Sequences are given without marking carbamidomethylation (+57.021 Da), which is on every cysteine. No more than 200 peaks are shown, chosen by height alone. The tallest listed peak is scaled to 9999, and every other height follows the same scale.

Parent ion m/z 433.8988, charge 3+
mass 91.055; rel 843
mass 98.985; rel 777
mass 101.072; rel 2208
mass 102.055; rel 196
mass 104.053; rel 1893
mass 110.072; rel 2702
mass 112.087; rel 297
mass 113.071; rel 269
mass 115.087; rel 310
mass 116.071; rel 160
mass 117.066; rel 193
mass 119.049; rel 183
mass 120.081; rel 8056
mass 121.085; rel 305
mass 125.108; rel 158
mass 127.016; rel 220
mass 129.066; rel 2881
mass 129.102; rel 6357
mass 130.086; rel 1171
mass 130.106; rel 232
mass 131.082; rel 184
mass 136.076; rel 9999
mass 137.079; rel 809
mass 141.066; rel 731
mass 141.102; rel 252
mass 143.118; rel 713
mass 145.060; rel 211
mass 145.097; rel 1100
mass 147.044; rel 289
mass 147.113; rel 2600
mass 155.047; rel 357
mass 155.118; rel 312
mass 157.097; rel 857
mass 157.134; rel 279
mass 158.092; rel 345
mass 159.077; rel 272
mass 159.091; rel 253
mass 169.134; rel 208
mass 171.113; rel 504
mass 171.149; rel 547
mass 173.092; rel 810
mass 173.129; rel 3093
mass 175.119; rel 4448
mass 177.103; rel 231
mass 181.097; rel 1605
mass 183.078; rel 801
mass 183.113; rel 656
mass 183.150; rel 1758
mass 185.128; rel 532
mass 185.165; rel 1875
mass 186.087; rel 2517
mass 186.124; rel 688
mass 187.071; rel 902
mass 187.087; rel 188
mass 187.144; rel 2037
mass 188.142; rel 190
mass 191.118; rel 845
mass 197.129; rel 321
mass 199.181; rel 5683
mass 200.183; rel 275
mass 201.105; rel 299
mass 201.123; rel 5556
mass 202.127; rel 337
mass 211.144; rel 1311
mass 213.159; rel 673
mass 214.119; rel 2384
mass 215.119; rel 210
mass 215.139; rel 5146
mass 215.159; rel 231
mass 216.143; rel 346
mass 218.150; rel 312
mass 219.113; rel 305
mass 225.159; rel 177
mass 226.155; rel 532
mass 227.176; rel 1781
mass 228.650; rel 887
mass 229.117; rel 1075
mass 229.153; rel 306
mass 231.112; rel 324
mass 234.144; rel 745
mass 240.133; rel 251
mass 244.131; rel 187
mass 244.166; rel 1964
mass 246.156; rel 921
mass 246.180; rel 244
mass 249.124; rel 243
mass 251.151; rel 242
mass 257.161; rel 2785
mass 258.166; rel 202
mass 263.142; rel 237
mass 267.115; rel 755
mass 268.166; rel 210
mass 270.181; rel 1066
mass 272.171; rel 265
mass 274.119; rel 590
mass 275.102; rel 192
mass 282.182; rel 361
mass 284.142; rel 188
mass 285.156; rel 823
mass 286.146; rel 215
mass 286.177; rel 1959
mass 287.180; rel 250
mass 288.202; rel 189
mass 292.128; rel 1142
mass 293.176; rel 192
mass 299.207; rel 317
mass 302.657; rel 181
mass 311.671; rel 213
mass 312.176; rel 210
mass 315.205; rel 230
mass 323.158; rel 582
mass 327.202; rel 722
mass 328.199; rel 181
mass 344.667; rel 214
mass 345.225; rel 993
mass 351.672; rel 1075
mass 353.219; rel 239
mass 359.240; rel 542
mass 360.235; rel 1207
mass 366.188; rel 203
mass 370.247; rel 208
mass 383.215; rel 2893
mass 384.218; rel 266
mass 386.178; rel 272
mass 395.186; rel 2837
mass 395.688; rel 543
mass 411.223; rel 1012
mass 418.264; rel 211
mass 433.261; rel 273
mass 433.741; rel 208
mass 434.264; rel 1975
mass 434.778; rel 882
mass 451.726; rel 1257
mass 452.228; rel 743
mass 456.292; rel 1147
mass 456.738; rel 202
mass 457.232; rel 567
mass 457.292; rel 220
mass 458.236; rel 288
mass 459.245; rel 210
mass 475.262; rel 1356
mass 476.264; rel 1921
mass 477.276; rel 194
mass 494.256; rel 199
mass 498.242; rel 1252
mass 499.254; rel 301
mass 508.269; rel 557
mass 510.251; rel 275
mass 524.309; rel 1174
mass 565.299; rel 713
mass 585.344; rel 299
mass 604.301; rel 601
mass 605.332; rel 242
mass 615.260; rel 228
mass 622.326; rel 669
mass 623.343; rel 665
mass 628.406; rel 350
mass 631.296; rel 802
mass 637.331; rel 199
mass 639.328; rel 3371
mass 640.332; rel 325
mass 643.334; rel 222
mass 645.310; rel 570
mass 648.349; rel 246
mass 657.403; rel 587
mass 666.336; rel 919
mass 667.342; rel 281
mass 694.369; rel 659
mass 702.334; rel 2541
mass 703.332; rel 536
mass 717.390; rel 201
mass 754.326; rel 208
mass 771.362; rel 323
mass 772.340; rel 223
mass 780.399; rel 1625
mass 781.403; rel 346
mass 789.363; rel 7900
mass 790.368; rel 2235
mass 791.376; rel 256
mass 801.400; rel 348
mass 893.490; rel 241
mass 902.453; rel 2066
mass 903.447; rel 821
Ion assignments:
a2 101.07
imm. H 110.07
imm. R-NH3 112.09
imm. F 120.08
imm. F isotope 121.09
b2 129.07
a3 158.09
y1 175.12
b3 186.09
internal GGV 214.12
y2 246.16
a4 257.16
a4 isotope 258.17
internal GVL 270.18
internal SGF-H2O 274.12
b4 285.16
internal SGF 292.13
y5++ 323.16
internal GGVL 327.20
y6++ 351.67
y3-NH3 366.19
y3 383.22
y3 isotope 384.22
y7-H2O++ 386.18
y7++ 395.19
y7++ isotope 395.69
y8++ 451.73
y8++ isotope 452.23
y4 498.24
y9++ 508.27
y5 645.31
y6 702.33
y6 isotope 703.33
y7-H2O 771.36
y7-NH3 772.34
y7 789.36
y7 isotope 790.37
y7 2nd isotope 791.38
y8 902.45
Suggested sequence: AGGVLLSGFDHAR (confident)
Molecular formula: C57H90N18O17
Theoretical neutral mass: 1298.6731 Da
Matched intensity: 35%
Species: Myxococcus xanthus

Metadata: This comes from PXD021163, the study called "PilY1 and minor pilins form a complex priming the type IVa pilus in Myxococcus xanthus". The sample was obtained from Myxococcus xanthus DK 1622. The peptides come from proteins digested with trypsin. Tandem mass spectra were obtained on Q Exactive.